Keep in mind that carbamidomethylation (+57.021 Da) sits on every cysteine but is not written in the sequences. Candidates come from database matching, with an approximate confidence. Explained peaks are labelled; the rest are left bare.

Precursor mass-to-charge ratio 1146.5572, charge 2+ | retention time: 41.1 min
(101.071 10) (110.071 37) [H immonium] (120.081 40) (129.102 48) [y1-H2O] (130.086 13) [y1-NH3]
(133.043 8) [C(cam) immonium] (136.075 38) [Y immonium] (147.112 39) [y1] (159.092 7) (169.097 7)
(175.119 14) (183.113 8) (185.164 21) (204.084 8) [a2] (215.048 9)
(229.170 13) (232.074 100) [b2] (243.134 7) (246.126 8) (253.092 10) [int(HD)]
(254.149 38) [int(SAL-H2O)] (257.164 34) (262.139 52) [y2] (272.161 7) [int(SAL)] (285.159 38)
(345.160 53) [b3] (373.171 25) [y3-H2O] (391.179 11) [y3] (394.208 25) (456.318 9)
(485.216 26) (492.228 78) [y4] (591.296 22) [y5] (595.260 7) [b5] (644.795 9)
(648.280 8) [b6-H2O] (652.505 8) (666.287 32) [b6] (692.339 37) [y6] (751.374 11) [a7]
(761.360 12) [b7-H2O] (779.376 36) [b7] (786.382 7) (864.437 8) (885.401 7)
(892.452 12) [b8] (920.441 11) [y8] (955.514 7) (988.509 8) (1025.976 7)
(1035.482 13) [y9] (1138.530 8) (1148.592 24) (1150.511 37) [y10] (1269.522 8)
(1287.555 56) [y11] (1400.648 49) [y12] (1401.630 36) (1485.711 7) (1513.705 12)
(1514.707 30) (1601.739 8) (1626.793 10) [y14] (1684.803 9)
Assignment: ACIYSALILHDDEVTVTEDK
Est. probability: 0.99
Modifications: only the fixed ones
Matched intensity: 66%
Protein: Large ribosomal subunit protein P1 (RPLP1, P05386)
Taxon: Homo sapiens
Precursor neutral mass: 2291.100 Da

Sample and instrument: The sample originates from Homo sapiens. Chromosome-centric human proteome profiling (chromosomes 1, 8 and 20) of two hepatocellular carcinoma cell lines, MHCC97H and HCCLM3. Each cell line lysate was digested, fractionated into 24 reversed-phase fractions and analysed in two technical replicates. Conditions of this sample: run type: fraction series; strain: MHCC97H; material: cells; health: hepatocellular carcinoma; method: Q Exactive, data-dependent LC-MS/MS. For these spectra the fragmentation method was HCD.